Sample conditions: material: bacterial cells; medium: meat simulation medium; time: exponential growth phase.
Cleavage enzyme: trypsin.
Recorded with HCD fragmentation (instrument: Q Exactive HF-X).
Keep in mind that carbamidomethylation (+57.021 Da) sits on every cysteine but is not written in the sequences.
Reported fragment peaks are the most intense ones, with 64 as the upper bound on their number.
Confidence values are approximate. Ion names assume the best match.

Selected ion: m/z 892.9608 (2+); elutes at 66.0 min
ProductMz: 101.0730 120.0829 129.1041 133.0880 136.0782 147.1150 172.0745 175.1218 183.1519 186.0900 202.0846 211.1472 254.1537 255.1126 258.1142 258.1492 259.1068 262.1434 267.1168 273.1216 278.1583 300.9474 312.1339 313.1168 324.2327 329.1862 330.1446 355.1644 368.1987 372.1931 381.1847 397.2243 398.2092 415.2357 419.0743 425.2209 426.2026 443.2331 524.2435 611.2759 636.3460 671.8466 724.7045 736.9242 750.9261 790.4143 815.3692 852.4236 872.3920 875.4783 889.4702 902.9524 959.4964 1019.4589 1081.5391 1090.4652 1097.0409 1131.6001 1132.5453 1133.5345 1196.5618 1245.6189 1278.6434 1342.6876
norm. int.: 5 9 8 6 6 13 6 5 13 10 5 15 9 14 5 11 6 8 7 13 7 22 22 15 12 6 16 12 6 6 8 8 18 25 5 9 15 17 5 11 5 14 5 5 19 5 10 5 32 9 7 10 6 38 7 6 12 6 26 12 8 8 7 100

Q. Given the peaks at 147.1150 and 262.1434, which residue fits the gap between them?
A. Subtraction gives 115.0284, which matches the residue mass of aspartate (D) (115.0269).

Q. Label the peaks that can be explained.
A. 147.1150 [y1] | 262.1434 [y2] | 524.2435 [y4] | 611.2759 [y5] | 815.3692 [y7] | 872.3920 [y8] | 1019.4589 [y9] | 1132.5453 [y10] | 1342.6876 [y12] | 671.8466 [y12^2] | 186.0900 [b2] | 273.1216 [b3] | 330.1446 [b4] | 443.2331 [b5] | 129.1041 [y1-18] | 255.1126 [b3-18] | 312.1339 [b4-18] | 313.1168 [b4-17] | 425.2209 [b5-18] | 426.2026 [b5-17] | 636.3460 [b7-17] | 415.2357 [a5] | 183.1519 [internal LP-28] | 202.0846 [internal NS] | 211.1472 [internal LP] | 258.1492 [internal SGL] | 259.1068 [internal NSG] | 324.2327 [internal LPL] | 372.1931 [internal NSGL] | 120.0829 [immonium F]

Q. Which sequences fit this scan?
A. ANSGLPLLFGGFSFDDK
Confidence in the match: very strong, 98%
Other contenders: nothing close

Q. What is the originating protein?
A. isochorismate synthase (CNY62_10545, A0A291BZK2, Brochothrix thermosphacta), residues 121 to 137 (not unique: other genes encoding it, 1).

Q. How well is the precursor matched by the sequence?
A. The deviation from the calculated m/z of 892.9463 is +16.2 ppm.